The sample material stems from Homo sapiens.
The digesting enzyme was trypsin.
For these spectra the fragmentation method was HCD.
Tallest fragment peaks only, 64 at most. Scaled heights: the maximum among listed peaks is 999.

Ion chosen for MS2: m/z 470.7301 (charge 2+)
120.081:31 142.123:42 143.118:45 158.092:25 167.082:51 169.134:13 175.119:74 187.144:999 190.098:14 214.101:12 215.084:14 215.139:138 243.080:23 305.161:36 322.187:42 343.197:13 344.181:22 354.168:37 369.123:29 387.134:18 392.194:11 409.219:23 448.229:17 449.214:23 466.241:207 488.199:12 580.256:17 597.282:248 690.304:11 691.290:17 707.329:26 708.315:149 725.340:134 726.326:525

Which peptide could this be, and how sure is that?
- TIQ(+0.98)MGSFR [fairly confident]
- TIQMGSFR isolated at M+1 [doubtful]

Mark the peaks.
immonium F (120.081), y1-NH3 (158.092), y1 (175.119), a2 (187.144), b2 (215.139), y2-NH3 (305.161), y2 (322.187), b3 (344.181), y3-NH3 (392.194), y3 (409.219), y4-H2O (448.229), y4-NH3 (449.214), y4 (466.241), y5-NH3 (580.256), y5 (597.282), y6-H2O (708.315), y6 (726.326)

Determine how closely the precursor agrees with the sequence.
Calc. m/z 470.7315, error -2.9 ppm.

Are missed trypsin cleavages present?
None.